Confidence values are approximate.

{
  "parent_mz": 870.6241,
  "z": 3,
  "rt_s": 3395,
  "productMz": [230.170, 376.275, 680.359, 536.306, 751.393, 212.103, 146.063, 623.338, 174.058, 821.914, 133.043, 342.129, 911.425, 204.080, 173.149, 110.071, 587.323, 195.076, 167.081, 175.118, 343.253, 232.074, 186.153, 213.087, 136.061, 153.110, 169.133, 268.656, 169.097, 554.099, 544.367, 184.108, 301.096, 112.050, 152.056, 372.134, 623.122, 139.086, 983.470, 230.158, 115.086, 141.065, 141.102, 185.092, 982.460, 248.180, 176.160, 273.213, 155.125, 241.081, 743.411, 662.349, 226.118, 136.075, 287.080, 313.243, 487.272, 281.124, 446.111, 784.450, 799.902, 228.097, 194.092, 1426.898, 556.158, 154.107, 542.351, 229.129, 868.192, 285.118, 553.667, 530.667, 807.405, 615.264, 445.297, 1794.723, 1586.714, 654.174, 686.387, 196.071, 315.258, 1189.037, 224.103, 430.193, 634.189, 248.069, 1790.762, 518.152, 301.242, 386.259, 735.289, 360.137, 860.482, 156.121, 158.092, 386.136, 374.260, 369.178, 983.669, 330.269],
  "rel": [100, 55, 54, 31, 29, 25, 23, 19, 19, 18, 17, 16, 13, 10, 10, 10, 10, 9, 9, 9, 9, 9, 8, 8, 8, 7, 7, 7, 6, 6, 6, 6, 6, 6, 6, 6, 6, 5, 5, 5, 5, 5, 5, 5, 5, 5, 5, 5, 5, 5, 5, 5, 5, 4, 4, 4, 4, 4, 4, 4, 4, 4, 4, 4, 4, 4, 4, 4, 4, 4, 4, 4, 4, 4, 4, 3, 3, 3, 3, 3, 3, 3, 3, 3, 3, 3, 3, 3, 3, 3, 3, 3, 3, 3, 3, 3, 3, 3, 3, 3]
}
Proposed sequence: (ac)-MDPNC(cam)S(ph)C(cam)EAGGS(ph)C(cam)AC(cam)AGSC(cam)K(tmt) 90%
Modified residues: acetylation on the N-terminus, carbamidomethylation on C5, phosphorylation on S6, carbamidomethylation on C7, phosphorylation on S12, carbamidomethylation on C13, carbamidomethylation on C15, carbamidomethylation on C19 and a TMT 6/10/11-plex tag on K20 | Chemical formula: C88[13C]4H151N28[15N]O43P2S6 | Error: +3.1 ppm | Matched intensity: 46% | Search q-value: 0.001 | Source protein: Metallothionein-1H (MT1H, P80294) | Position in protein: 1-20
Annotation:
immonium C(cam) 133.043
a1 146.063
b1 174.058
cleaved tag 230.170
y2++ 268.656
PNC(cam) internal 372.134
y1 376.275
b3 386.136
y2 536.306
y3 623.338
y4-H2O 662.349
y4 680.359
y5 751.393
y6 911.425
y7 982.460
y7 isotope 983.470

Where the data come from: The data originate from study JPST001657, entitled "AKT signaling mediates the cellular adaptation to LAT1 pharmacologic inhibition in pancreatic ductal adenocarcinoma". Source species: Homo sapiens. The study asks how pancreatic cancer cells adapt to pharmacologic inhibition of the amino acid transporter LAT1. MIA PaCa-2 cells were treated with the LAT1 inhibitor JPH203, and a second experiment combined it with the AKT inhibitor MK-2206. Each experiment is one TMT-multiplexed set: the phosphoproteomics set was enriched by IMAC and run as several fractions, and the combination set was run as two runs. enzyme=trypsin. Instrument | Q Exactive.